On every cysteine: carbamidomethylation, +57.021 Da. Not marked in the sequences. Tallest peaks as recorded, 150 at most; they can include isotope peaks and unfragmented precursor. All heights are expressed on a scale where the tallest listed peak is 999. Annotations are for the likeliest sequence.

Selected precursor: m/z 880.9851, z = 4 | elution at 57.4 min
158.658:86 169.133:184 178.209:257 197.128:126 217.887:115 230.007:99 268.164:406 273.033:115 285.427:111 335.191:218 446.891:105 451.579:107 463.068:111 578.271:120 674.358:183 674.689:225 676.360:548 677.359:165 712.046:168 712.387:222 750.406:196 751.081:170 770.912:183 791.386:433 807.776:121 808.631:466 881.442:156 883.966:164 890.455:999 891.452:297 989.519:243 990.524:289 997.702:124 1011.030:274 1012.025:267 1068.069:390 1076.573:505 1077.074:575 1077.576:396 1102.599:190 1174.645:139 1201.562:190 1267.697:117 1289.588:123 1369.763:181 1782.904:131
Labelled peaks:
169.13  internal-PV-CO
197.13  internal-PV
268.16  internal-PVA
335.19  y3
676.36  y7
677.36  y7 isotope
750.41  b23³⁺
770.91  b15²⁺
791.39  y8
890.46  y9
891.45  y9 isotope
989.52  y10
990.52  y10 isotope
1011.03  b21-H2O²⁺
1068.07  b22-NH3²⁺
1076.57  b22²⁺
1077.07  b22²⁺ isotope
1077.58  b22²⁺ 2nd isotope
1102.60  y11
1174.65  b24²⁺
1369.76  y14
Plausible peptides:
1. VAAGDVVKVEKLDSEPGASVSLPVALVVDGANVTSK (90%)
PTMs: none; Precursor error: +2.2 ppm; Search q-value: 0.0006; Source protein: Large ribosomal subunit protein bL21 (rplU, A0R151); Species: Mycolicibacterium smegmatis; Precursor neutral mass: 3519.911 Da; Order taken from the database: V1-E15, P16-L22, G30-V33, T34-K36

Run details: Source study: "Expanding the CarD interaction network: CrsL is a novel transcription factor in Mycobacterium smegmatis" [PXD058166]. The sample under study is from Mycolicibacterium smegmatis. FLAG pull-downs were used to find interaction partners of the essential transcription factor CarD and of ApeB in Mycobacterium smegmatis. Eluates from CarD-FLAG, ApeB-FLAG and untagged wild-type strains were analysed at exponential and stationary growth phase, one run each. Sample details: material: cells; genotype: CarD-FLAG; treatment: anhydrotetracycline induction; dose: 1 ng/mL anhydrotetracycline; time: exponential phase (6 h); medium: Middlebrook 7H9 with 0.2% glycerol and 0.05% Tween 80; extract: anti-FLAG immunoprecipitation eluate. The digesting enzyme was trypsin. MS/MS on Orbitrap Fusion Lumos, fragmentation by HCD.